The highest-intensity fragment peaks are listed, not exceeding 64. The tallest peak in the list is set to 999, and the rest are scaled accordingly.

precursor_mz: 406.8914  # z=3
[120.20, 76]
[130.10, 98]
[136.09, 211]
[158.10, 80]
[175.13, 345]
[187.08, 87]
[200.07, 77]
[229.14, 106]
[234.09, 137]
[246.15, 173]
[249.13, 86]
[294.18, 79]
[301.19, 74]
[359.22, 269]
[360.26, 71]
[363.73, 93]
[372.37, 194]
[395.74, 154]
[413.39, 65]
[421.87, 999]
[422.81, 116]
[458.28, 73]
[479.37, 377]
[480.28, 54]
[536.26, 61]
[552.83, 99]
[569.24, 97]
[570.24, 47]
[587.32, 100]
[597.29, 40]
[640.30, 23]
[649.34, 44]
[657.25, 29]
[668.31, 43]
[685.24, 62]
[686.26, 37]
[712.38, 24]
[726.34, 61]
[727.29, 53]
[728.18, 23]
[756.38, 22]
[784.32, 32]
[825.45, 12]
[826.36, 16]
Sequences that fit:
- NFDVREVIAR | 99%
Mods: none | Precursor error: +0.6 ppm | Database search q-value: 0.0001 | Precursor neutral mass: 1217.652 Da
Fragment assignments: 120.20: immonium F, 158.10: y(1)-NH3, 175.13: y(1), 229.14: y(2)-NH3, 234.09: a(2), 246.15: y(2), 294.18: y(5)^2, 359.22: y(3), 360.26: y(3)+i, 372.37: y(6)^2 or b(6)-H2O^2, 421.87: y(7)^2, 458.28: y(4), 479.37: y(8)^2, 552.83: y(9)^2, 587.32: y(5)

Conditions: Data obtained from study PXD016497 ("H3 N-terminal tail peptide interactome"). The biological source of the sample is Xenopus laevis. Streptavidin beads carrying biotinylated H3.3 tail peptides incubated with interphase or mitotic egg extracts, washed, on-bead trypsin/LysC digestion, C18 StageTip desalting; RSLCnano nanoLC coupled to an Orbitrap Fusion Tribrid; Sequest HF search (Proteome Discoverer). Sample details: material: egg extract; extract: biotinylated H3.3 N-terminal tail peptide pull-down, streptavidin beads. Enzyme used for proteolysis: trypsin. Acquired with HCD fragmentation. Fragments were measured at unit resolution, so match them within 0.5 m/z.